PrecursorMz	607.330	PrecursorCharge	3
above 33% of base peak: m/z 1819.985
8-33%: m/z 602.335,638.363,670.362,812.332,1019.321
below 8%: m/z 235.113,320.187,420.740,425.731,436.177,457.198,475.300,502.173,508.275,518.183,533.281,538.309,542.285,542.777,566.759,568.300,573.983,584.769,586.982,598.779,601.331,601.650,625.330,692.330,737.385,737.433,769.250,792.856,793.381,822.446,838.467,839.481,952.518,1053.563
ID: RQAVTNPTNTVYATKR (fairly confident)
Modified residues: none
Elemental formula: C77H130N26O25
Matched intensity: 64%
Backbone bonds with an ion: 7 of 15
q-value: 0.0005
From protein: Uncharacterized protein (CHLRE_09g393200v5, A0A2K3DDD4)
Observed mass: 1818.968 Da
Stretches of unproven order: R1-N6, A13-R16
Fragment matches:
- precursor, 1819.99
- y5, 638.36
- b6, 670.36
- y6, 737.43
- y8, 952.52
- precursor-H2O(3+), 601.33
- b5-H2O, 538.31
- precursor-NH3(3+), 601.65
- y9, 1053.56
- y4, 475.30
- y7, 838.47
- b10-H2O(2+), 533.28
- b8-H2O(2+), 425.73
- b10(2+), 542.29

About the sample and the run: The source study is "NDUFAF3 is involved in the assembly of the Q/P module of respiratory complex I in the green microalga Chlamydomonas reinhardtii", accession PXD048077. The analysed material came from Chlamydomonas reinhardtii. Sample conditions: material: purified mitochondria; extract: immunoprecipitation eluate. Protease: trypsin. The mass spectrometer was Q Exactive.